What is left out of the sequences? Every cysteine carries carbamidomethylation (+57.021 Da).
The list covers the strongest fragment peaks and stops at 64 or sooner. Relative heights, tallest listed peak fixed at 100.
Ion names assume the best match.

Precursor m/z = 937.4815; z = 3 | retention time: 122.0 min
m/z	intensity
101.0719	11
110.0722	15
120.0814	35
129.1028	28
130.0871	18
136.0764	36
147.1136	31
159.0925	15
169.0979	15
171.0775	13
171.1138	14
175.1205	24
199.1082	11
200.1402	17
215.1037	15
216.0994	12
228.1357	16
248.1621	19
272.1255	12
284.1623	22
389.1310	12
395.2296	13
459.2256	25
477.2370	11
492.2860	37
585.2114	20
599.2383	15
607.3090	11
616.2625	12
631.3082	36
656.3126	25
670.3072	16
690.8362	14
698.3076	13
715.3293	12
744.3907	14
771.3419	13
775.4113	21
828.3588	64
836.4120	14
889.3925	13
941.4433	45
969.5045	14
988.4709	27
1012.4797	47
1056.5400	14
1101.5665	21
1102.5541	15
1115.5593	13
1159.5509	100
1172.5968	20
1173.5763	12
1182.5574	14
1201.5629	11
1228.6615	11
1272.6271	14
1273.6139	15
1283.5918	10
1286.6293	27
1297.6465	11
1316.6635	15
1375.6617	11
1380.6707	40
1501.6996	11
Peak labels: {"y1 +K": 147.11, "y2 +T": 248.16, "y3 +F": 395.23, "y4 +P": 492.29, "y5 +D": 607.31, "y7 +TQ": 836.41, "y11": 1182.56, "y12 +T": 1283.59, "y13 +P": 1380.67, "y13^2": 690.84, "y1-18": 129.10, "y1-17": 130.09, "b2-18": 171.08, "b3-18": 284.16, "b12-17": 1201.56, "imm(Q)": 101.07, "imm(F)": 120.08}
Best hit: STLINTLCGGNSIVPTSSTATQDPFTK
Confidence: 90%
Alternatives: nothing close
Modified residues: only the fixed ones
Chemical formula: C119H196N32O44S
Theoretical neutral mass: 2809.3804 Da
Error: +15.0 ppm
Matched intensity: 26%
Backbone bonds with an ion: 9 of 26
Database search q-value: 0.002
Organism: Candida albicans
Order not shown by the fragments: S1-V14, S17-A20, T21-Q22

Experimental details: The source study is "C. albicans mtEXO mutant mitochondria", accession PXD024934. The sample comes from Candida albicans. Proteolysis was carried out with trypsin. Setup: LTQ Orbitrap Elite, HCD.